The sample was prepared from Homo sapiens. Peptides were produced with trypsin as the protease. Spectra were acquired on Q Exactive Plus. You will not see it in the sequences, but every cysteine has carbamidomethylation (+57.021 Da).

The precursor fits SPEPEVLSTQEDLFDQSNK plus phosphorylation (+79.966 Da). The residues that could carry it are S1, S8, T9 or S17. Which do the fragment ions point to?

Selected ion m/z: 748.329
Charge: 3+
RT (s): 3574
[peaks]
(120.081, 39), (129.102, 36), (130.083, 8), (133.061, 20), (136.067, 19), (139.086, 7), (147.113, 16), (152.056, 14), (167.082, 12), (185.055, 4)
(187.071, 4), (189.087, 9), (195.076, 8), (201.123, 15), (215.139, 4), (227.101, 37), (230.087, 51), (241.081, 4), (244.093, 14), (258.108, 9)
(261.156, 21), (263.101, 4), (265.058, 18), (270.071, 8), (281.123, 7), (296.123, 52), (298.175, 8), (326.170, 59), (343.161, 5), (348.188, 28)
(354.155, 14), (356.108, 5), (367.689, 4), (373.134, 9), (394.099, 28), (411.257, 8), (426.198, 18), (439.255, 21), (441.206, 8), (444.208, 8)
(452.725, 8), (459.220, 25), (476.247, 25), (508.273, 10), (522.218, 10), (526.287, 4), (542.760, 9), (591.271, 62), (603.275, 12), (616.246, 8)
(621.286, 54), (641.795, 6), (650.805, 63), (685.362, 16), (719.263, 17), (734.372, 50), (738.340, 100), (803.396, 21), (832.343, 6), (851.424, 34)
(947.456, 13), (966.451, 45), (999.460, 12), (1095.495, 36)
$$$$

Ion(s) b2 at 265.058, b3 at 394.099 and b6 at 719.263: match for S1, no match for S8. Localization to S1 is in line with b2 at 265.058, b3 at 394.099 and b6 at 719.263; localization to T9 is not. Take y5 at 591.271, y6 at 738.340 and y8 at 966.451: this evidence fits S1 and not S17. The site is S1: S(+79.97)PEPEVLSTQEDLFDQSNK.

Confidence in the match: very high
Annotated peaks: y6 (738.340) | y5 (591.271) | internal-PEV (326.170) | b6-H3PO4 (621.286) | b3-H3PO4 (296.123) | b7-H3PO4 (734.372) | y8 (966.451) | immonium F (120.081) | internal-PE (227.101) | y1-H2O (129.102) | y9 (1095.495) | y7 (851.424) | y3 (348.188) | b3 (394.099) | y4-NH3 (459.220) | y4 (476.247) | y2 (261.156) | internal-PEVL (439.255) | y14-H2O++ (803.396) | b2 (265.058) | b6 (719.263) | y1 (147.113) | internal-LS (201.123) | internal-DQ (244.093) | b2-H3PO4 (167.082) | y10-H2O++ (603.275) | b5-H3PO4 (522.218) | internal-ST (189.087) | internal-QED (373.134) | internal-QE (258.108) | b7 (832.343) | internal-PEVLS (526.287) | internal-FD (263.101)